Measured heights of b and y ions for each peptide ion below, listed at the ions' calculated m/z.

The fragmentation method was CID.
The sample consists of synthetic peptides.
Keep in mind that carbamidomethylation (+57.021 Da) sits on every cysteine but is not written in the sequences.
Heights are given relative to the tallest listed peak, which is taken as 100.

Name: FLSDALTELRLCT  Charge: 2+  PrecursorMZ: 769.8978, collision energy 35
261.160	7	b2
280.096	8	y2
348.192	4	b3
393.180	10	y3
396.208	1	y6²⁺
463.219	13	b4
503.273	1	y8²⁺
534.256	14	b5
549.281	46	y4
573.811	7	b10²⁺
596.306	2	y10²⁺
630.353	17	b11²⁺
639.822	10	y11²⁺
647.340	28	b6
662.365	43	y5
696.364	32	y12²⁺
710.369	42	b12²⁺
748.388	15	b7
791.408	34	y6
877.430	16	b8
892.456	100	y7
990.514	17	b9
1005.540	47	y8
1076.577	30	y9
1146.615	36	b10
1191.604	8	y10
1259.699	31	b11
1278.636	27	y11
1391.720	1	y12
1419.730	1	b12

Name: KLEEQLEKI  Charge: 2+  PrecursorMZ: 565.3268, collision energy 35
242.186	4	b2
250.639	1	b4²⁺
260.197	22	y2
315.695	1	y5²⁺
371.211	15	b6²⁺
371.229	15	b3
380.216	1	y6²⁺
389.239	6	y3
435.732	1	b7²⁺
444.737	1	y7²⁺
500.271	23	b4
501.279	4	y8²⁺
502.324	8	y4
628.330	9	b5
630.382	9	y5
741.414	25	b6
759.425	13	y6
870.457	100	b7
888.467	30	y7
998.552	14	b8
1001.551	37	y8

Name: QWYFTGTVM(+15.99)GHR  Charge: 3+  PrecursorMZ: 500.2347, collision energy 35
156.593	1	y2²⁺
175.119	2	y1
185.103	1	y3²⁺
308.155	6	y5²⁺
312.178	3	y2
315.145	3	b2
358.679	2	y6²⁺
369.199	32	y3
387.190	39	y7²⁺
437.714	54	y8²⁺
478.208	8	b3
511.248	86	y9²⁺
516.235	9	y4
592.779	100	y10²⁺
615.303	3	y5
625.277	1	b4
662.793	2	b11²⁺
685.819	9	y11²⁺
716.351	1	y6
726.325	1	b5
773.372	3	y7
783.346	1	b6
884.394	2	b7

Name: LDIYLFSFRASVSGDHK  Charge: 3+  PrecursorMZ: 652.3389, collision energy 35
200.103	1	y3²⁺
229.118	8	b2
272.130	3	y5²⁺
284.172	12	y2
342.202	12	b3
365.180	2	y7²⁺
399.199	10	y3
400.698	3	y8²⁺
456.220	5	y4
505.266	12	b4
543.252	22	y5
552.283	10	y10²⁺
578.313	13	b9²⁺
618.350	15	b5
642.321	20	y6
657.348	1	b11²⁺
669.333	33	y12²⁺
706.882	6	b12²⁺
725.875	67	y13²⁺
729.353	6	y7
750.398	6	b13²⁺
765.418	9	b6
800.390	15	y8
807.407	100	y14²⁺
836.422	3	b15²⁺
852.450	4	b7
863.949	99	y15²⁺
904.952	5	b16²⁺
956.491	3	y9
999.519	1	b8
1103.559	1	y10
1155.620	1	b9
1190.591	1	y11
1226.657	1	b10
1313.689	1	b11
1412.757	1	b12
1671.838	1	b15

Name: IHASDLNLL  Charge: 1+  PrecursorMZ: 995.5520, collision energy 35
322.187	2	b3
359.229	1	y3
409.219	2	b4
472.313	1	y4
524.246	10	b5
637.330	18	b6
674.372	1	y6
745.409	4	y7
751.373	31	b7
864.457	100	b8
882.468	7	y8